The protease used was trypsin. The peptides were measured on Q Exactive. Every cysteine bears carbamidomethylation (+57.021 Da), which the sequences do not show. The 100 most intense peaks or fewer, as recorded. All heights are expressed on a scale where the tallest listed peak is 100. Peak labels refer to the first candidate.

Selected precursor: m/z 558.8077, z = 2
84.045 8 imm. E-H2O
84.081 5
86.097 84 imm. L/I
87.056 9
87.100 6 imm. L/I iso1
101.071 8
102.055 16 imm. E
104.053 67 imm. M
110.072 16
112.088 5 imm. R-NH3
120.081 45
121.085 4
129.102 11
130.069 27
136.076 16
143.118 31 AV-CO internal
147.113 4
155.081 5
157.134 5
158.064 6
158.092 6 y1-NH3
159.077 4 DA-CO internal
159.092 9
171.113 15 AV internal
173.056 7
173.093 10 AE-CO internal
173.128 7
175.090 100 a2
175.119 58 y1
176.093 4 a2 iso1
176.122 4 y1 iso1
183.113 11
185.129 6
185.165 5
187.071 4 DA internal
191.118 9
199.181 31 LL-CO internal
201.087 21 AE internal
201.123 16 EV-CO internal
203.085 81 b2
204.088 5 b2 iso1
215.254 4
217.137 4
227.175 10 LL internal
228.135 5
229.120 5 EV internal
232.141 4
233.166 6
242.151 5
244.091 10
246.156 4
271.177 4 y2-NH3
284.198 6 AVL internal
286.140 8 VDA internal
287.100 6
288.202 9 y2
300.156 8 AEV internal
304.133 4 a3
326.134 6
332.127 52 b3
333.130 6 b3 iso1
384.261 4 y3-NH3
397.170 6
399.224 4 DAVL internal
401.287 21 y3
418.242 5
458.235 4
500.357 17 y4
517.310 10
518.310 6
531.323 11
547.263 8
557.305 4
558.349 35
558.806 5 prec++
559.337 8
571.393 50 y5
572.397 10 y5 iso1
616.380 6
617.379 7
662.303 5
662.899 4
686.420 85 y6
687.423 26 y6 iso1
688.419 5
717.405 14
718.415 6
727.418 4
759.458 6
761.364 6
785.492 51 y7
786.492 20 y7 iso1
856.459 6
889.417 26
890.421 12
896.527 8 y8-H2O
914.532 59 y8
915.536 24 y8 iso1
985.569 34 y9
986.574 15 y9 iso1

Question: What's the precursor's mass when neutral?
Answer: 1115.601 Da, from (m/z − 1.00728) × 2.

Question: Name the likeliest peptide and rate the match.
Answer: MAEVDAVLLR
Assignment confidence: 0.99